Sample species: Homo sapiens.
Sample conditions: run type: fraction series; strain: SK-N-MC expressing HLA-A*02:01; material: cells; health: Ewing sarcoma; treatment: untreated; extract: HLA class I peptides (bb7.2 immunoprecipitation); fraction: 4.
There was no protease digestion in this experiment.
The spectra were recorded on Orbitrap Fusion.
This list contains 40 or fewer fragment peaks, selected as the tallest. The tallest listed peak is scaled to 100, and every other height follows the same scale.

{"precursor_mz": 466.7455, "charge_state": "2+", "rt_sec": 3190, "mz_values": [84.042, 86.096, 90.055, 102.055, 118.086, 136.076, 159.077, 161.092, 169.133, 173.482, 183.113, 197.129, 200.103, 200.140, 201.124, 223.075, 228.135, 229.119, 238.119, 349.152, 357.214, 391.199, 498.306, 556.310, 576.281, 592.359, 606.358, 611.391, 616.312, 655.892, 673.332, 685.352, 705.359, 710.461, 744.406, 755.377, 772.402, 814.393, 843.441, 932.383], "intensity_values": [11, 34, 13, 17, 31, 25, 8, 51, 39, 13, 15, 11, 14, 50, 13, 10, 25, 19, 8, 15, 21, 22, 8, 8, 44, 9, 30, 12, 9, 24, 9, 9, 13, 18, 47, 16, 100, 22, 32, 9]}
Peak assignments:
immonium L/I	86.096
y1	90.055
immonium Y	136.076
y2	161.092
int. PV-CO	169.133
int. PV	197.129
a2	200.140
b2	228.135
int. YGQ	349.152
y4	357.214
b3	391.199
b5	576.281
b6	673.332
y7	705.359
a7	744.406
b7-NH3	755.377
b7	772.402
b8	843.441
Proposed peptide: NLYGQPVAA - 0.99
Mods: none | Molecular formula: C42H65N11O13 | Monoisotopic mass: 931.4763 Da | Precursor error: +0.1 ppm | Intensity explained: 64% | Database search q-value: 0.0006 | Protein: RRP12-like protein (RRP12, Q5JTH9) | Taxon: Homo sapiens